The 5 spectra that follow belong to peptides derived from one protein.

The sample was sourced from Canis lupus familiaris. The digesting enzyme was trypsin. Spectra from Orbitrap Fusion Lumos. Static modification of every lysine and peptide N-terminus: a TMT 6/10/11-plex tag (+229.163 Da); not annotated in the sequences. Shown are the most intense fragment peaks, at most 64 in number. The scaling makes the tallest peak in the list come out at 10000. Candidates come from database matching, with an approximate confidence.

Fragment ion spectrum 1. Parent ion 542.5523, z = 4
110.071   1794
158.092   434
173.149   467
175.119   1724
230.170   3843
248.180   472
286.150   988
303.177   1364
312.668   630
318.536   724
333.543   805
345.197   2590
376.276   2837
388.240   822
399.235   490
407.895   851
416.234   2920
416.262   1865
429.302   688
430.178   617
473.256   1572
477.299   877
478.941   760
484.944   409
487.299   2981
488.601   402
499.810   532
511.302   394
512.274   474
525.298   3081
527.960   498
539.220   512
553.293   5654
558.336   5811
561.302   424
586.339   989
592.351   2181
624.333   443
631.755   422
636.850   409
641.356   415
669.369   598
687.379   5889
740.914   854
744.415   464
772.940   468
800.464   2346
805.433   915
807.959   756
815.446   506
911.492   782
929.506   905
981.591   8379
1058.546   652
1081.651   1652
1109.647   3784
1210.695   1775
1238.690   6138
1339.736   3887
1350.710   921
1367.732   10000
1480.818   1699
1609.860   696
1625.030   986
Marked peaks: 175.119 (y1); 303.177 (y2); 416.262 (y3); 487.299 (y4); 558.336 (y5); 687.379 (y6); 800.464 (y7); 929.506 (y8); 1058.546 (y9); 807.959 (y12^2); 345.197 (b1); 416.234 (b2); 553.293 (b3); 624.333 (b4); 312.668 (b4^2); 981.591 (b5); 1109.647 (b6); 1238.690 (b7); 1367.732 (b8); 1480.818 (b9); 740.914 (b9^2); 1609.860 (b10); 805.433 (b10^2); 158.092 (y1-17); 286.150 (y2-17); 399.235 (y3-17); 669.369 (y6-18); 911.492 (y8-18); 1350.710 (b8-17); 388.240 (a2); 525.298 (a3); 1081.651 (a6); 1210.695 (a7); 1339.736 (a8); 429.302 (internal AK); 110.071 (immonium H); 230.170 (tag ion)
Leading candidate: DAHAKQEELEAALQR
Match probability: 0.99

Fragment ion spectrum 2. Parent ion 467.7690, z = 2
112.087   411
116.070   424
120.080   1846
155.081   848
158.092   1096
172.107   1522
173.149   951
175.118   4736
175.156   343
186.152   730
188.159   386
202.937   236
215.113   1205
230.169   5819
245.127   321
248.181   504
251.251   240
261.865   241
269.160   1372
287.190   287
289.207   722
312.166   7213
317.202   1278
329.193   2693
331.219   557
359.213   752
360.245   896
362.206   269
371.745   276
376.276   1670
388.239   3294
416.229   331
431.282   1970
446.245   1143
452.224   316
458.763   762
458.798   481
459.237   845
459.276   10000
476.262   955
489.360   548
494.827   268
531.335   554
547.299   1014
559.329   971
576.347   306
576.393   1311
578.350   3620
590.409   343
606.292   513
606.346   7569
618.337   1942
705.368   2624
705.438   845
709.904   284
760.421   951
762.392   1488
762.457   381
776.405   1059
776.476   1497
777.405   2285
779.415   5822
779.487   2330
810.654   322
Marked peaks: 175.118 (y1); 329.193 (y3); 476.262 (y4); 547.299 (y5); 618.337 (y6); 317.202 (b1); 388.239 (b2); 459.276 (b3); 606.346 (b4); 760.421 (b6); 158.092 (y1-17); 215.113 (y2-17); 312.166 (y3-17); 459.237 (y4-17); 289.207 (a1); 360.245 (a2); 431.282 (a3); 578.350 (a4); 458.763 (precursor-18^2); 155.081 (internal PG); 245.127 (internal FP); 112.087 (immonium R-17); 120.080 (immonium F); 230.169 (tag ion)
Leading candidate: SAAFPGR
Match probability: 0.98

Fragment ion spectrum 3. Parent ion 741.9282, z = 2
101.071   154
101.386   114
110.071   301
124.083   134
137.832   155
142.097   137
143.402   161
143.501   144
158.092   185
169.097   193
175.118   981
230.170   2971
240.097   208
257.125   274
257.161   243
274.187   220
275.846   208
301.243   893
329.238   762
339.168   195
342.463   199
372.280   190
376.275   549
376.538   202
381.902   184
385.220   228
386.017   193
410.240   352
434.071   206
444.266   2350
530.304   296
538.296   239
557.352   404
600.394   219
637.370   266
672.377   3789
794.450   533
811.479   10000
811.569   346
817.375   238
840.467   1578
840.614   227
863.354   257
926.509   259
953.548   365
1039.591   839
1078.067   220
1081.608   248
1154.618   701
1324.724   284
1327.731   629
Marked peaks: 175.118 (y1); 274.187 (y2); 530.304 (y4); 811.479 (y7); 926.509 (y8); 1039.591 (y9); 1154.618 (y10); 329.238 (b1); 444.266 (b2); 557.352 (b3); 672.377 (b4); 840.467 (b6); 953.548 (b7); 1081.608 (b8); 158.092 (y1-17); 257.161 (y2-17); 385.220 (y3-17); 794.450 (y7-17); 301.243 (a1); 169.097 (internal PA); 257.125 (internal QQ); 410.240 (internal PAIQ); 538.296 (internal PAIQQ); 637.370 (internal PAIQQV); 101.071 (immonium Q); 230.170 (tag ion)
Leading candidate: VDIDPAIQQVR
Match probability: 0.99

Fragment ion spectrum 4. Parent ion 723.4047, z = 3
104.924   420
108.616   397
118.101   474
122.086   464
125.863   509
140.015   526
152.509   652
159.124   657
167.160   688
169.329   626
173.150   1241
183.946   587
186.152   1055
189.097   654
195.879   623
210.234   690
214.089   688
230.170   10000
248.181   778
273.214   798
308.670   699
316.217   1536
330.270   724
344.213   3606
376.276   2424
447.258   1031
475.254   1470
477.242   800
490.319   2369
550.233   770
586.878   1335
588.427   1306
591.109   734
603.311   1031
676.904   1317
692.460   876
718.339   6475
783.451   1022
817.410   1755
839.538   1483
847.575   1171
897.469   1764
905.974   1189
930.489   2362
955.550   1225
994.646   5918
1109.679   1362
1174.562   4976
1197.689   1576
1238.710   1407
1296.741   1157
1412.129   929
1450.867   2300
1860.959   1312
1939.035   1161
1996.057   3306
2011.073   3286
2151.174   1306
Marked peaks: 376.276 (y1); 490.319 (y2); 847.575 (y3); 994.646 (y4); 1109.679 (y5); 1238.710 (y6); 1450.867 (y8); 783.451 (y9^2); 344.213 (b1); 475.254 (b2); 603.311 (b3); 718.339 (b4); 817.410 (b5); 930.489 (b6); 1174.562 (b8); 316.217 (a1); 447.258 (a2); 230.170 (tag ion)
Leading candidate: NMQDVLEDFKNK
Match probability: 0.98

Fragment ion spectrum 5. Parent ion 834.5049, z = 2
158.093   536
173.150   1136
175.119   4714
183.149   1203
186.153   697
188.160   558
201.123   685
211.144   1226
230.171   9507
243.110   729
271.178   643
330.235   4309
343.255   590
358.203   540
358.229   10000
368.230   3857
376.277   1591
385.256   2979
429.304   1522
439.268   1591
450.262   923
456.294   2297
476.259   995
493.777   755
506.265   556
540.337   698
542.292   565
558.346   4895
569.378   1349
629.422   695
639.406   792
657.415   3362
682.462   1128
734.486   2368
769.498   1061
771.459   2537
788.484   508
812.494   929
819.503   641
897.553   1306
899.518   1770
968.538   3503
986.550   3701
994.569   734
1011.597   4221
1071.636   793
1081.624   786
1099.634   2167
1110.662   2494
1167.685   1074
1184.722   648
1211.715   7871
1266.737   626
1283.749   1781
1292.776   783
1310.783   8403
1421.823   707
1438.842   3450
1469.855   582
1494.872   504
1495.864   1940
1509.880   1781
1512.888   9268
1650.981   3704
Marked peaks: 175.119 (y1); 385.256 (y3); 456.294 (y4); 569.378 (y5); 682.462 (y6); 769.498 (y7); 897.553 (y8); 1011.597 (y9); 1110.662 (y10); 1211.715 (y11); 1310.783 (y12); 358.229 (b1); 558.346 (b3); 657.415 (b4); 771.459 (b5); 899.518 (b6); 986.550 (b7); 1099.634 (b8); 1283.749 (b10); 158.093 (y1-17); 271.178 (y2-17); 368.230 (y3-17); 439.268 (y4-17); 994.569 (y9-17); 1292.776 (y12-18); 540.337 (b3-18); 639.406 (b4-18); 968.538 (b7-18); 1081.624 (b8-18); 1266.737 (b10-17); 330.235 (a1); 429.304 (a2); 629.422 (a4); 1071.636 (a8); 183.149 (internal PL-28); 201.123 (internal VT); 211.144 (internal PL); 243.110 (internal NQ); 230.171 (tag ion)
Leading candidate: QVTVNQSLLAPLR
Match probability: 0.99

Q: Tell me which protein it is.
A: Keratin, type II cytoskeletal 7 (KRT86, A0A8I3PV96).

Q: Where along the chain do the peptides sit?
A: SAAFPGR (14-20), QVTVNQSLLAPLR (65-77), VDIDPAIQQVR (78-88), NMQDVLEDFKNK (168-179), DAHAKQEELEAALQR (349-363).

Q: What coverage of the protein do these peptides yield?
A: The peptides cover 58 of the 558 residues, i.e. 10%.